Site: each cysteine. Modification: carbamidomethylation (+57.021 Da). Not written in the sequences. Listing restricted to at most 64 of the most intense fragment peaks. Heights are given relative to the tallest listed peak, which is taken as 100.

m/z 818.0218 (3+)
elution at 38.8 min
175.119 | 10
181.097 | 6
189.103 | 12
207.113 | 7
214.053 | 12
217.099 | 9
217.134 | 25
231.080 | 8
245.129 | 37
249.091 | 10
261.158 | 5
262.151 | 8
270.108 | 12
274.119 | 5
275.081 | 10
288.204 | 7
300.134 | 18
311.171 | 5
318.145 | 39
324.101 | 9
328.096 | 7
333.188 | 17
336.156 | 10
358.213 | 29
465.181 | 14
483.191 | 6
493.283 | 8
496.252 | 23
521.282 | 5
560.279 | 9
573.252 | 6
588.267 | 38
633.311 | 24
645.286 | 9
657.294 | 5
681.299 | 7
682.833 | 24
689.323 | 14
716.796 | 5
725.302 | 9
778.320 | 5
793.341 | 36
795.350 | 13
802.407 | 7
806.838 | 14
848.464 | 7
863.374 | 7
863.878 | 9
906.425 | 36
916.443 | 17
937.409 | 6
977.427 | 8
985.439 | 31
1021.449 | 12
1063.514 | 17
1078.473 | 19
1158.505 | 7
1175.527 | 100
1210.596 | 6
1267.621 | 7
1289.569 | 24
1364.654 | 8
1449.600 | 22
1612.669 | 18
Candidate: FSTM[+15.9949]PFLYCNPGDICHYASR
Match probability: 99%
PTMs: oxidation on M4 | Elemental formula: C108H154N28O32S3 | Intensity explained: 75% | Cleavages seen: 16 of 19 | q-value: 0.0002 | Neutral mass: 2451.044 Da
Annotated peaks:
175.119 | 10 y1
181.097 | 6 unknown
189.103 | 12 unknown
207.113 | 7 a2
214.053 | 12 unknown
217.099 | 9 b2-H2O
217.134 | 25 internal PF-CO
231.080 | 8 internal TM[+15.9949]-H2O
245.129 | 37 internal PF
249.091 | 10 internal TM[+15.9949]
261.158 | 5 internal FL
262.151 | 8 y2
270.108 | 12 internal PGD
274.119 | 5 unknown
275.081 | 10 internal CN
288.204 | 7 unknown
300.134 | 18 unknown
311.171 | 5 unknown
318.145 | 39 b3-H2O
324.101 | 9 internal YC
328.096 | 7 unknown
333.188 | 17 y3
336.156 | 10 b3
358.213 | 29 internal PFL
465.181 | 14 b4-H2O
483.191 | 6 b4
493.283 | 8 unknown
496.252 | 23 y4
521.282 | 5 unknown
560.279 | 9 unknown
573.252 | 6 unknown
588.267 | 38 y10²⁺
633.311 | 24 y5
645.286 | 9 y11²⁺
657.294 | 5 unknown
681.299 | 7 unknown
682.833 | 24 unknown
689.323 | 14 unknown
716.796 | 5 y12-NH3²⁺
725.302 | 9 y12²⁺
778.320 | 5 unknown
793.341 | 36 y6
795.350 | 13 internal PFLYCN
802.407 | 7 unknown
806.838 | 14 y13²⁺
848.464 | 7 unknown
863.374 | 7 y14²⁺
863.878 | 9 y14²⁺ isotope
906.425 | 36 y7
916.443 | 17 unknown
937.409 | 6 unknown
977.427 | 8 unknown
985.439 | 31 y16²⁺
1021.449 | 12 y8
1063.514 | 17 unknown
1078.473 | 19 y9
1158.505 | 7 y10-NH3
1175.527 | 100 y10
1210.596 | 6 unknown
1267.621 | 7 unknown
1289.569 | 24 y11
1364.654 | 8 unknown
1449.600 | 22 y12
1612.669 | 18 y13

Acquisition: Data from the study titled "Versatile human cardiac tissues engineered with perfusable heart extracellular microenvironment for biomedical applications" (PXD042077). The sample was prepared from Sus scrofa domesticus. The sample: material: decellularized heart extracellular matrix hydrogel. The enzyme used for digestion was trypsin. Setup: Q Exactive HF, HCD.